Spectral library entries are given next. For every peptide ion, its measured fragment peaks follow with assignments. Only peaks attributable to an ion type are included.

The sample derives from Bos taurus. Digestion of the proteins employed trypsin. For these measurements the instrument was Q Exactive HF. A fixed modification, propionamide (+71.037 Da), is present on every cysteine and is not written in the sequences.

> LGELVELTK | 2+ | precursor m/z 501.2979
72.081, 0.248 <V immonium>
84.045, 0.076 <E-H2O immonium>
84.081, 0.080 <K-NH3 immonium>
86.097, 1.000 <L/I immonium>
102.055, 0.131 <E immonium>
129.102, 0.124 <y1-H2O>
143.118, 0.088 <a2>
147.113, 0.096 <y1>
171.113, 0.117 <b2>
248.159, 0.048 <y2>
300.155, 0.092 <b3>
490.282, 0.057 <y4>
589.355, 0.074 <y5>
702.440, 0.049 <y6>
888.502, 0.142 <y8>
Match confidence: firm

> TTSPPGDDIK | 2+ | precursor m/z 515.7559
84.081, 0.316 <K-NH3 immonium>
86.097, 0.594 <L/I immonium>
88.039, 0.298 <D immonium>
129.102, 0.730 <y1-H2O>
130.086, 0.712 <y1-NH3>
147.112, 0.340 <y1>
175.107, 0.561 <a2>
185.092, 0.956 <b2-H2O>
203.102, 0.487 <b2>
260.195, 0.555 <y2>
272.124, 0.477 <b3-H2O>
371.194, 0.474 <y7++>
644.322, 1.000 <y6>
741.374, 0.727 <y7>
828.400, 0.450 <y8>
Match confidence: firm

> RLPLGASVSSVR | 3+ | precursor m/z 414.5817
86.097, 1.000 <L/I immonium>
159.113, 0.160 <internal SV-CO>
175.119, 0.413 <y1>
184.126, 0.093 <b3++>
187.109, 0.126 <internal SV>
270.192, 0.152 <b2>
361.216, 0.112 <y3>
448.249, 0.589 <y4>
537.347, 0.325 <b5>
547.318, 0.143 <y5>
608.385, 0.142 <b6>
634.354, 0.153 <y6>
677.409, 0.143 <b7-H2O>
695.420, 0.133 <b7>
Match confidence: firm